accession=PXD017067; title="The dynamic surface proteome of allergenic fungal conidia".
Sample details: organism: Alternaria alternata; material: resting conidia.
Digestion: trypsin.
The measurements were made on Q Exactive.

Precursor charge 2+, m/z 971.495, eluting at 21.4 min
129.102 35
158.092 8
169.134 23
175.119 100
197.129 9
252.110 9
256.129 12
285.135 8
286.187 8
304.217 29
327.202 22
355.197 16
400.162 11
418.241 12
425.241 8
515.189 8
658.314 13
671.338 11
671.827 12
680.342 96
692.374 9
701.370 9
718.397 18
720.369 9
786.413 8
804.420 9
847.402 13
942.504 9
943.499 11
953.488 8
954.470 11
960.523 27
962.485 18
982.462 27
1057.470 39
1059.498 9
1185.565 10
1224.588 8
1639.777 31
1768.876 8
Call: TGPVIDHFDIEGSRDKR, 0.99
PTMs: none; Molecular formula: C83H132N26O28; Calculated monoisotopic mass: 1940.9704 Da; Share of listed intensity explained: 74%; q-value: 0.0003; From protein: NAD-specific glutamate dehydrogenase (AA0117_g5163, A0A177DJR7); Measured neutral mass: 1940.975 Da; Order taken from the database: T1-P3, I5-D6, F8-D9, I10-E11, G12-R14
Annotated peaks: 175.12 -> y1 | 418.24 -> y3 | 718.40 -> y6 | 960.52 -> y8 | 680.34 -> y11^2 | 256.13 -> b3 | 355.20 -> b4 | 720.37 -> b7 | 982.46 -> b9 | 1224.59 -> b11 | 1639.78 -> b15 | 158.09 -> y1-NH3 | 286.19 -> y2-NH3 | 701.37 -> y6-NH3 | 942.50 -> y8-H2O | 943.50 -> y8-NH3 | 671.34 -> y11-H2O^2 | 671.83 -> y11-NH3^2 | 327.20 -> a4 | 692.37 -> a7 | 954.47 -> a9 | 962.49 -> precursor-H2O^2 | 169.13 -> internal PV-CO | 197.13 -> internal PV | 285.14 -> internal HF | 400.16 -> internal DHF | 425.24 -> internal PVID | 515.19 -> internal DHFD